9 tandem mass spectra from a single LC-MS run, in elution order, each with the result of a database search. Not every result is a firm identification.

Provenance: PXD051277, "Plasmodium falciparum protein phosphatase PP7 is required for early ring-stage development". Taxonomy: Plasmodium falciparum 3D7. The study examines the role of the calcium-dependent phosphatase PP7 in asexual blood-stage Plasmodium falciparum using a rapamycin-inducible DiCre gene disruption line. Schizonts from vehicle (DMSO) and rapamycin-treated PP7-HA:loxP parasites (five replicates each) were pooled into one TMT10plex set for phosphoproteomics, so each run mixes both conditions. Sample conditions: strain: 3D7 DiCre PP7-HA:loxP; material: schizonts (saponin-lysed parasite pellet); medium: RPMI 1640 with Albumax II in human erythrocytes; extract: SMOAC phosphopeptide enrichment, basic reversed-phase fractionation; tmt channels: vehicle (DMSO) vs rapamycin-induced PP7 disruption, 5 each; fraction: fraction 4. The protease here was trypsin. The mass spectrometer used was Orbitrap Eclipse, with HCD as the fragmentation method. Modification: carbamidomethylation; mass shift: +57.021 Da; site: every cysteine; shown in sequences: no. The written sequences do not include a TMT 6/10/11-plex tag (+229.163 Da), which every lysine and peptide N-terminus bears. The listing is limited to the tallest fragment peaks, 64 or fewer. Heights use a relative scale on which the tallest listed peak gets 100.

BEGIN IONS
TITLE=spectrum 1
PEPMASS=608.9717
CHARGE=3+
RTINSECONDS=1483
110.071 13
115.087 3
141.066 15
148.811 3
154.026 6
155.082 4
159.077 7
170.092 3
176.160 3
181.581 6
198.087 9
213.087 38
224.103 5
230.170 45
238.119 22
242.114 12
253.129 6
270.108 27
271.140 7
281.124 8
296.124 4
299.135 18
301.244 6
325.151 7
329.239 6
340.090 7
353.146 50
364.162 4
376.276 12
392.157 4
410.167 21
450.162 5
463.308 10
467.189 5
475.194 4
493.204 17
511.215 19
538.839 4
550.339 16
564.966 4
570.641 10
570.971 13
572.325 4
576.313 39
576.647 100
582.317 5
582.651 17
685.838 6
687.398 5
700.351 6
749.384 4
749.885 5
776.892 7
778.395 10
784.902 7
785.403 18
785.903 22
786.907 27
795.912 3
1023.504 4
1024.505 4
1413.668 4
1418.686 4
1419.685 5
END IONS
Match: VNES[Phospho]RENHSSK - 90%
Peak assignments: 110.07 [imm(H)], 230.17 [whole tag], 301.24 [a1], 329.24 [b1], 376.28 [y1], 463.31 [y2], 550.34 [y3], 572.33 [b3], 576.31 [precursor-H3PO4^3], 687.40 [y4]

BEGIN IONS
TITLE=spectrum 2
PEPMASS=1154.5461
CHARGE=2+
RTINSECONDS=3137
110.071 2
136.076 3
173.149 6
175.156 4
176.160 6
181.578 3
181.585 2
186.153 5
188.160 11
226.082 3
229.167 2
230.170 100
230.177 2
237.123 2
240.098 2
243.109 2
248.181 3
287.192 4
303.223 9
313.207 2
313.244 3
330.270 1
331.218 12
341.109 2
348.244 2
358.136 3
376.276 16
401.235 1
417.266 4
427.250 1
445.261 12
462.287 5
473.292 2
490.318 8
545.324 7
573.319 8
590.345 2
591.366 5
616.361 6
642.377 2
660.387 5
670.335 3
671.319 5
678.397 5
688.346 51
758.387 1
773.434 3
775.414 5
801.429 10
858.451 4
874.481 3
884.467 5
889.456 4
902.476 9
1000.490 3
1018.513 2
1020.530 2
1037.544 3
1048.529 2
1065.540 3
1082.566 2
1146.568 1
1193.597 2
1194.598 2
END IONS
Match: TNQDLTYQQNDS[Phospho]TNK - 95%
Peak assignments: 136.08 [imm(Y)], 230.17 [whole tag], 243.11 [int NQ], 303.22 [a1], 331.22 [b1], 358.14 [int NQD], 376.28 [y1], 417.27 [a2], 427.25 [b2-H2O], 445.26 [b2], 473.29 [y2-NH3], 490.32 [y2], 545.32 [a3], 573.32 [b3], 591.37 [y3], 660.39 [y4-H3PO4], 670.34 [b4-H2O], 671.32 [b4-NH3], 688.35 [b4], 773.43 [a5], 775.41 [y5-H3PO4], 801.43 [b5], 874.48 [a6], 884.47 [b6-H2O], 889.46 [y6-H3PO4], 902.48 [b6], 1037.54 [a7], 1065.54 [b7], 1193.60 [b8], 1194.60 [b8+i]

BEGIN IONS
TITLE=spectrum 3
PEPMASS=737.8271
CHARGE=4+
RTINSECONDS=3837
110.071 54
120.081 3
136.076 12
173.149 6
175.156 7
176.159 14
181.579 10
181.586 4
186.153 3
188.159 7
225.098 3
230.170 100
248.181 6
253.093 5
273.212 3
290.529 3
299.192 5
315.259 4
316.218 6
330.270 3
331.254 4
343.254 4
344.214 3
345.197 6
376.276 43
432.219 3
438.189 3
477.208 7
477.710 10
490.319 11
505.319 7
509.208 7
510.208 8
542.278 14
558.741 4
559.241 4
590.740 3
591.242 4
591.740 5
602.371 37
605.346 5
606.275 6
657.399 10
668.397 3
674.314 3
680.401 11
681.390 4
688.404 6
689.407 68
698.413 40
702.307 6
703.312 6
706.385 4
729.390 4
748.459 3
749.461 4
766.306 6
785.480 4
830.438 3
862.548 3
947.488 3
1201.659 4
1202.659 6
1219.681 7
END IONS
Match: NM[Oxidation]DCHNYIINQHS[Phospho]NS[Phospho]IPEK - 60% / NM[Oxidation]DCHNY[Phospho]IINQHSNS[Phospho]IPEK - 15% / NM[Oxidation]DCHNY[Phospho]IINQHS[Phospho]NSIPEK - 15%
The site of the modification is ambiguous.
Peak assignments (top candidate): 110.07 [imm(H)], 136.08 [imm(Y)], 230.17 [whole tag], 316.22 [a1], 344.21 [b1], 376.28 [y1], 505.32 [y2], 509.21 [b6^2], 542.28 [b3-CH4SO], 590.74 [b7^2], 591.24 [b7^2+i], 591.74 [b7^2+2i], 602.37 [y3], 606.28 [b3], 702.31 [b4-CH4SO], 766.31 [b4]

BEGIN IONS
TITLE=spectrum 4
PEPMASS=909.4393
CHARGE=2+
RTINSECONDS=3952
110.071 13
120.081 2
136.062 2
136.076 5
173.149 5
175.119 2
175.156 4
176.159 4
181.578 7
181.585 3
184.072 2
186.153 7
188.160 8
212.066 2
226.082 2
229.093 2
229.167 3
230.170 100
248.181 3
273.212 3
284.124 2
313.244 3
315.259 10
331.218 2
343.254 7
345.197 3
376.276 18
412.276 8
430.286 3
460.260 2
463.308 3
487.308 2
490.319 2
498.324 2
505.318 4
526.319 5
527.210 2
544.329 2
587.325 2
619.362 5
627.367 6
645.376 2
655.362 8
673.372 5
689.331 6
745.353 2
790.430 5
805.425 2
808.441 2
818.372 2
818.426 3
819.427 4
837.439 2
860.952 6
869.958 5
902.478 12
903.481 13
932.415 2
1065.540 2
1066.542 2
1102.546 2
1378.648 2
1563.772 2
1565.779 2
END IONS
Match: IS[Phospho]NEYPGENEK - 90% / ISNEY[Phospho]PGENEK - 10%
The site of the modification is ambiguous.
Peak assignments (top candidate): 136.08 [imm(Y)], 230.17 [whole tag], 284.12 [int PGE], 315.26 [a1], 343.25 [b1], 376.28 [y1], 412.28 [b2-H3PO4], 487.31 [y2-H2O], 505.32 [y2], 526.32 [b3-H3PO4], 527.21 [int PGENE], 619.36 [y3], 655.36 [b4-H3PO4], 689.33 [y10-H3PO4^2], 805.43 [y5], 818.43 [b5-H3PO4], 902.48 [y6], 903.48 [y6+i], 1065.54 [y7], 1066.54 [y7+i]

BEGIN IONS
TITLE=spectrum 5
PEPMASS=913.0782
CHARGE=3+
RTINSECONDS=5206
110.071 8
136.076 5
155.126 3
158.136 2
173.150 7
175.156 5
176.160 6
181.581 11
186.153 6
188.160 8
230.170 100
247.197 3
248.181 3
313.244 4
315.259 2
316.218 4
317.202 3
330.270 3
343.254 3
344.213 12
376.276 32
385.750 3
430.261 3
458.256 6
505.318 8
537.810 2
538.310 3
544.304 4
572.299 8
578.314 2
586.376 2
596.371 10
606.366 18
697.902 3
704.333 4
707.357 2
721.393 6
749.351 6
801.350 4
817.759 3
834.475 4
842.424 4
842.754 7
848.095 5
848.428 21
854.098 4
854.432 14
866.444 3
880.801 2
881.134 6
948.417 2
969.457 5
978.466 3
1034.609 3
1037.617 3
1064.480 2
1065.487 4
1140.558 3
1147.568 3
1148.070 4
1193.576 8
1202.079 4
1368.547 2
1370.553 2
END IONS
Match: NNNCS[Phospho]FMS[Phospho]SDKLDTEK - 50% / NNNCS[Phospho]FMSS[Phospho]DKLDTEK - 40% / NNNCSFMS[Phospho]S[Phospho]DKLDTEK - 5%
The site of the modification is ambiguous.
Peak assignments (top candidate): 230.17 [whole tag], 316.22 [a1], 344.21 [b1], 376.28 [y1], 430.26 [a2], 458.26 [b2], 505.32 [y2], 544.30 [a3], 572.30 [b3], 586.38 [int DKL], 596.37 [y6^2], 606.37 [y3], 721.39 [y4], 801.35 [b5-H3PO4], 834.48 [y5], 948.42 [b6-H3PO4]

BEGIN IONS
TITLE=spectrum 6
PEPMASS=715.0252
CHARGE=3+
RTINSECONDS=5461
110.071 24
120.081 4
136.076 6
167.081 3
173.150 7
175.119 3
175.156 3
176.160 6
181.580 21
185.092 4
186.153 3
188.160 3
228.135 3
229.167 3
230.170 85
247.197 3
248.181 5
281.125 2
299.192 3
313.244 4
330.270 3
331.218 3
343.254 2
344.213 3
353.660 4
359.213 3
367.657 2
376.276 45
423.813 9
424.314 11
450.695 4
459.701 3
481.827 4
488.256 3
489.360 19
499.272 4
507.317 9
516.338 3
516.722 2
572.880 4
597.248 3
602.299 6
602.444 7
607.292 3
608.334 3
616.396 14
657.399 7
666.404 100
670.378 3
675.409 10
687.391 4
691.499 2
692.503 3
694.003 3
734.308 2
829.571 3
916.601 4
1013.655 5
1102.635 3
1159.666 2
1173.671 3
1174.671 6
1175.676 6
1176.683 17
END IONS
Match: S[Phospho]AEHT[Phospho]TNPSINLLK - 65% / S[Phospho]AEHTT[Phospho]NPSINLLK - 30%
The site of the modification is ambiguous.
Peak assignments (top candidate): 110.07 [imm(H)], 230.17 [whole tag], 367.66 [b4^2], 376.28 [y1], 459.70 [b6-H3PO4^2], 489.36 [y2], 499.27 [b3-H3PO4], 516.72 [b7-H3PO4^2], 597.25 [b3], 602.44 [y3], 734.31 [b4], 829.57 [y5], 916.60 [y6], 1013.66 [y7]

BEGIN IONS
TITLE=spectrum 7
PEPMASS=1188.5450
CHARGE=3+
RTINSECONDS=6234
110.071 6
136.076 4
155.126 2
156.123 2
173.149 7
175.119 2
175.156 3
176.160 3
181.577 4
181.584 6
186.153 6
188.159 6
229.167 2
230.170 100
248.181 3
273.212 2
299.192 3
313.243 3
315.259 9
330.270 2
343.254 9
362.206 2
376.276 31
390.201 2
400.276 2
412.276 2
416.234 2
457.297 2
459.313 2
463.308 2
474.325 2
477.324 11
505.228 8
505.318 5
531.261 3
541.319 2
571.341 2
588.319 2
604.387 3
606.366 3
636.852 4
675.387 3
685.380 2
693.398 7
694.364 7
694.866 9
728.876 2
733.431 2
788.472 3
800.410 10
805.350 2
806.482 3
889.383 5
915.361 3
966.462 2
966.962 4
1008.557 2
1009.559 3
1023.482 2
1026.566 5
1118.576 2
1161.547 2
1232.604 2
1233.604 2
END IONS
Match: IGGNNDKDDS[Phospho]LSCDNIS[Phospho]NGYLSETK - 85% / IGGNNDKDDSLS[Phospho]CDNIS[Phospho]NGYLSETK - 10%
The site of the modification is ambiguous.
Peak assignments (top candidate): 136.08 [imm(Y)], 230.17 [whole tag], 315.26 [a1], 343.25 [b1], 376.28 [y1], 400.28 [b2], 457.30 [b3], 459.31 [y2-H2O], 477.32 [y2], 571.34 [b4], 588.32 [int DKD], 606.37 [y3], 636.85 [b8^2], 675.39 [y4-H2O], 685.38 [b5], 693.40 [y4], 694.36 [b9^2], 694.87 [b9^2+i], 728.88 [b10-H3PO4^2], 788.47 [y5-H2O], 800.41 [b6], 806.48 [y5], 966.46 [b14-H3PO4^2], 966.96 [b14-H3PO4^2+i], 1008.56 [y7-H2O], 1009.56 [y7-H2O+i], 1023.48 [b15-H3PO4^2], 1026.57 [y7]

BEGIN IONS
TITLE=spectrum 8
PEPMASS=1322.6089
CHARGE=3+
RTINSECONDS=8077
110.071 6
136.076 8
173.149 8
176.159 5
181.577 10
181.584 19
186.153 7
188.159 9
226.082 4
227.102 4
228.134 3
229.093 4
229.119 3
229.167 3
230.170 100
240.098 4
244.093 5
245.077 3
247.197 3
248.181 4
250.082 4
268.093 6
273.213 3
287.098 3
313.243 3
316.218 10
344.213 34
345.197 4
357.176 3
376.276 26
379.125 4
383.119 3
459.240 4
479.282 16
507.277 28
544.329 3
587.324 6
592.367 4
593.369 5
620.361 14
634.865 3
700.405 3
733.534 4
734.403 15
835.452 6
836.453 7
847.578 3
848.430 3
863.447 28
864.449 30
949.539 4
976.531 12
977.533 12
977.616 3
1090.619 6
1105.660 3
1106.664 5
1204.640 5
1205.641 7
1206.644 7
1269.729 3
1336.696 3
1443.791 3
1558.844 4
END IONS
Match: NYINEILDES[Phospho]S[Phospho]EDDGNVINSSYEENKK - 20% / NYINEILDESSEDDGNVINS[Phospho]S[Phospho]YEENKK - 15% / NYINEILDES[Phospho]SEDDGNVINSS[Phospho]YEENKK - 10% / NYINEILDES[Phospho]SEDDGNVINS[Phospho]SYEENKK - 10%
The site of the modification is ambiguous.
Peak assignments (top candidate): 136.08 [imm(Y)], 230.17 [whole tag], 287.10 [int DGN], 316.22 [a1], 344.21 [b1], 357.18 [int INE], 376.28 [y1], 479.28 [a2], 507.28 [b2], 544.33 [y5-H2O^2], 592.37 [a3], 620.36 [b3], 634.87 [y6^2], 733.53 [y2], 734.40 [b4], 835.45 [a5], 847.58 [y3], 863.45 [b5], 864.45 [b5+i], 976.53 [b6], 977.53 [b6+i], 1105.66 [y5], 1204.64 [b8], 1205.64 [b8+i], 1206.64 [b8+2i]

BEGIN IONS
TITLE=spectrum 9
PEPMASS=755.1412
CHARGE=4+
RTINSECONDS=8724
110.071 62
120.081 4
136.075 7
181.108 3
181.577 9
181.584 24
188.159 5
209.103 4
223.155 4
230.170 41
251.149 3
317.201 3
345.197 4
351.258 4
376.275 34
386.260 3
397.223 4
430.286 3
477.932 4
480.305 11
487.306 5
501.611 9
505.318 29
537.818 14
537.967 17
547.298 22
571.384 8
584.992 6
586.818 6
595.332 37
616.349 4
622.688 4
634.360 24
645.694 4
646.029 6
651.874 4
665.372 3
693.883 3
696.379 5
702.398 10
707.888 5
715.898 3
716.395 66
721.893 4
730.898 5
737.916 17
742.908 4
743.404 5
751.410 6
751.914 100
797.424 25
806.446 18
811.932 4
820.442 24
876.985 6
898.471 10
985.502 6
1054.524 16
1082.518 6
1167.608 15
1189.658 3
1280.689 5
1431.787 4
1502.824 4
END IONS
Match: KRTDDDIEAHLLS[Phospho]STYEEK - 90% / KRTDDDIEAHLLSS[Phospho]TYEEK - 5%
The site of the modification is ambiguous.
Peak assignments (top candidate): 110.07 [imm(H)], 136.08 [imm(Y)], 181.11 [int AH-CO], 209.10 [int AH], 223.16 [int HL-CO], 230.17 [whole tag], 251.15 [int HL], 376.28 [y1], 397.22 [b6^3], 477.93 [b8^3], 480.31 [b4^2], 487.31 [y2-H2O], 501.61 [b9^3], 505.32 [y2], 537.82 [b5^2], 547.30 [b10^3], 584.99 [b11^3], 586.82 [b6-NH3^2], 595.33 [b6^2], 616.35 [y3-H2O], 622.69 [b12^3], 634.36 [y3], 651.87 [b7^2], 707.89 [b8-NH3^2], 716.40 [b8^2], 742.91 [b9-H2O^2], 743.40 [b9-NH3^2], 751.91 [b9^2], 797.42 [y4], 811.93 [b10-NH3^2], 820.44 [b10^2], 876.99 [b11^2], 898.47 [y5], 985.50 [y6], 1054.52 [y7-H3PO4], 1167.61 [y8-H3PO4], 1189.66 [b6], 1280.69 [y9-H3PO4], 1431.79 [b8], 1502.82 [b9]